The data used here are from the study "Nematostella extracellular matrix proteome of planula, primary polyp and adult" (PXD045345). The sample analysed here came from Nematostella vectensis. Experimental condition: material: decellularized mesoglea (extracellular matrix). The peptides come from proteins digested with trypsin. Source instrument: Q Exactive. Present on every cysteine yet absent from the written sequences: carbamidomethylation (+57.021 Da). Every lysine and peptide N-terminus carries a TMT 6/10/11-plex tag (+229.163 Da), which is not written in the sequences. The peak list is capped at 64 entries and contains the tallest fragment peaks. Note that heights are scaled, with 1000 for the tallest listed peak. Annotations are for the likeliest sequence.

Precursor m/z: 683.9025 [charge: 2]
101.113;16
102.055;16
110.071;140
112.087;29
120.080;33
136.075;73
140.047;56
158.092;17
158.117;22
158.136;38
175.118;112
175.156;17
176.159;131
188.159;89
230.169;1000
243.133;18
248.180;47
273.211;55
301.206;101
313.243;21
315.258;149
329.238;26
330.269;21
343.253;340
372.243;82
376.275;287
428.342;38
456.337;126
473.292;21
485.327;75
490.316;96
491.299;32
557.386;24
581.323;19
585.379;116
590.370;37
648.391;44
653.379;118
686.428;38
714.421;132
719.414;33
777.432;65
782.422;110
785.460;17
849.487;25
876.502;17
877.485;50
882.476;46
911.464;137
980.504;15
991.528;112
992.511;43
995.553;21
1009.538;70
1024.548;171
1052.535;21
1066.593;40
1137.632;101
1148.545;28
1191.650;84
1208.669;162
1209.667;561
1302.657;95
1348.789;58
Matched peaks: 102.055 -> imm(E), 136.075 -> imm(Y), 230.169 -> intact tag, 315.258 -> a1, 343.253 -> b1, 376.275 -> y1, 428.342 -> a2, 456.337 -> b2, 473.292 -> y2-NH3, 490.316 -> y2, 557.386 -> a3, 585.379 -> b3, 653.379 -> y3, 686.428 -> a4, 714.421 -> b4, 782.422 -> y4, 849.487 -> a5, 877.485 -> b5, 911.464 -> y5, 991.528 -> b6, 1024.548 -> y6
Potential peptides: {"LIEEYNK": "99%"}
PTMs: only the fixed ones
Calculated mass: 1365.7910 Da
Precursor error: -0.4 ppm
Cleavages seen: 6 of 6
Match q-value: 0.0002
Measured neutral mass: 1365.790 Da